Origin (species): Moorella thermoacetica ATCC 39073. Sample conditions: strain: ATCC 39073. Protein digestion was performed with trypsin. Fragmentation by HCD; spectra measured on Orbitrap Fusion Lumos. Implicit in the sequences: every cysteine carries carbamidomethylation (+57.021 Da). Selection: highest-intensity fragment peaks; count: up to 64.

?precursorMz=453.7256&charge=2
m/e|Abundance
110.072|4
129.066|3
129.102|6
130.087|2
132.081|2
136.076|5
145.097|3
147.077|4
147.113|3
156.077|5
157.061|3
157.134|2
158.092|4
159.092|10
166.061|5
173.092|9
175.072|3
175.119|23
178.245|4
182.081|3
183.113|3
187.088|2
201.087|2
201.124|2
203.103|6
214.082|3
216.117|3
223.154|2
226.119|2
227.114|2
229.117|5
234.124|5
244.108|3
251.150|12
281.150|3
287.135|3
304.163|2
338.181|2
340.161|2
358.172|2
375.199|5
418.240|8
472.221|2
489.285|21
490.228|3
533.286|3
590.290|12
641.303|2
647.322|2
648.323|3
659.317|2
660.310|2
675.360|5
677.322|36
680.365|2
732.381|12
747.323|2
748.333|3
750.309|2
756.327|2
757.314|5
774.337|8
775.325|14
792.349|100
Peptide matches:
#1 SSGWATAAR	very high
Chemical formula: C38H59N13O13
Theoretical neutral mass: 905.4355 Da
Explained intensity: 23%
Backbone bonds with an ion: 5 of 8
Order not shown by the fragments: T6-A8
What each peak is: 175.119 is y1, 418.240 is y4, 489.285 is y5, 675.360 is y6, 338.181 is y6(2+), 732.381 is y7, 175.072 is b2, 158.092 is y1-NH3, 157.061 is b2-H2O, 214.082 is b3-H2O, 147.077 is a2, 159.092 is imm W